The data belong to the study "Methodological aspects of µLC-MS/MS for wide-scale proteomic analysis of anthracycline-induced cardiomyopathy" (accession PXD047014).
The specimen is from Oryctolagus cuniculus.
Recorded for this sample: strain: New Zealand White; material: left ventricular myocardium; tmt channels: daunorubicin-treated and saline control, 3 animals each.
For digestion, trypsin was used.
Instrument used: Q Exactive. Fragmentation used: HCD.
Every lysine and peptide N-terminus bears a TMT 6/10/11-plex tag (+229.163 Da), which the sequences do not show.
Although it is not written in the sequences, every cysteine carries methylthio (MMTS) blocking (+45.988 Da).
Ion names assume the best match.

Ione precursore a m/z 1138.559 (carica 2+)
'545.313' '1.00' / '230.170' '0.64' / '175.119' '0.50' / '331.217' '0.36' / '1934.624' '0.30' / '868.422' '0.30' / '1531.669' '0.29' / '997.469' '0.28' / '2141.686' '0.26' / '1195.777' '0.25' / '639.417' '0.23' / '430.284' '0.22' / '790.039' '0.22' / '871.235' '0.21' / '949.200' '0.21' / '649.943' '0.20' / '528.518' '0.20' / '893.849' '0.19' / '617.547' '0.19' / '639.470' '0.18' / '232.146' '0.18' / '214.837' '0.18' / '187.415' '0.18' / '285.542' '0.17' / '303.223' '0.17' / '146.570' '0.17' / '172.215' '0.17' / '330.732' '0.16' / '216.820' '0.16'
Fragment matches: y1 +R 175.119 | y7 868.422 | y8 +E 997.469 | y13 1531.669 | b1 +T 331.217 | b2 +V 430.284 | b3 +D 545.313 | a1 303.223 | cleaved tag 230.170
Peptide matches:
1. TVDLSGQAYDEAFAEFQR (90%)
Share of listed intensity explained: 49%
Protein: Myomesin-1 (MYOM1, A0A5F9DAG5)
Protein positions: 1566-1583
Order not shown by the fragments: L4-S5, G6-D10, A12-Q17